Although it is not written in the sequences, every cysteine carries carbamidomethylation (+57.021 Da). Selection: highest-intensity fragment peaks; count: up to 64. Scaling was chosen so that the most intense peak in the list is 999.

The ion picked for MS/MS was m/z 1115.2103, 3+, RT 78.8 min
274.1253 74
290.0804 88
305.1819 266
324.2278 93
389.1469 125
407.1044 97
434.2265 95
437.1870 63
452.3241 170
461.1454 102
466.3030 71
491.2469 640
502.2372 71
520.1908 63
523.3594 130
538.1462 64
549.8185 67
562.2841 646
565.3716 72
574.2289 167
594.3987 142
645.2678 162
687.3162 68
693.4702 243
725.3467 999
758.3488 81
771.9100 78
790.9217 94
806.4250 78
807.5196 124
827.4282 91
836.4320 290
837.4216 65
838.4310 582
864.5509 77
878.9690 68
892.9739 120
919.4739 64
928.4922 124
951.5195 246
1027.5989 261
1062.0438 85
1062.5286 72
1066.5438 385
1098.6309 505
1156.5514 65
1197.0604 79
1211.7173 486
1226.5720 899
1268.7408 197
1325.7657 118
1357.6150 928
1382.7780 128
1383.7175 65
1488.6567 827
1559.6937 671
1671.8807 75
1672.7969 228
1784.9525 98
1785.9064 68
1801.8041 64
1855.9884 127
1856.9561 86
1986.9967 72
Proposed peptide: KPLIAAVNGYALGGGCELAMMCDIIYAGESAK
Probability correct: 99%
Mods: only the fixed ones
Molecular formula: C145H235N37O45S4
Mass error: -0.9 ppm
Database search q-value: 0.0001
Species: Psylliodes chrysocephalus
Neutral mass: 3342.609 Da
Residues the ladder does not order: K1-I4, G9-Y10, S30-K32
Ion assignments:
  305.1819 y3
  434.2265 y4
  491.2469 y5
  562.2841 y6
  725.3467 y7
  838.4310 y8
  951.5195 y9
  1066.5438 y10
  1226.5720 y11
  1357.6150 y12
  1488.6567 y13
  1559.6937 y14
  1672.7969 y15
  1801.8041 y16
  452.3241 b4
  523.3594 b5
  594.3987 b6
  693.4702 b7
  807.5196 b8
  1027.5989 b10
  1098.6309 b11
  549.8185 b11^2+
  1211.7173 b12
  1268.7408 b13
  1325.7657 b14
  1382.7780 b15
  771.9100 b16^2+
  836.4320 b17^2+
  1784.9525 b18
  892.9739 b18^2+
  1855.9884 b19
  928.4922 b19^2+
  1986.9967 b20
  1197.0604 b23^2+
  827.4282 b17-18^2+
  290.0804 internal CE
  324.2278 internal PLI
  389.1469 internal CDI
  407.1044 internal MCD
  466.3030 internal PLIAA
  502.2372 internal CDII
  520.1908 internal MCDI
  538.1462 internal MMCD
  565.3716 internal PLIAAV

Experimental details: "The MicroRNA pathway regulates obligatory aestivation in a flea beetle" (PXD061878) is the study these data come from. The origin of the sample is Psylliodes chrysocephalus. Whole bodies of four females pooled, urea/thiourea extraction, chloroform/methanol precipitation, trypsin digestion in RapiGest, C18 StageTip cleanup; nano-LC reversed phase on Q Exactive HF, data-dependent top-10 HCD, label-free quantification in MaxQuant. The peptides result from digestion with trypsin. Precursor fragmentation: HCD.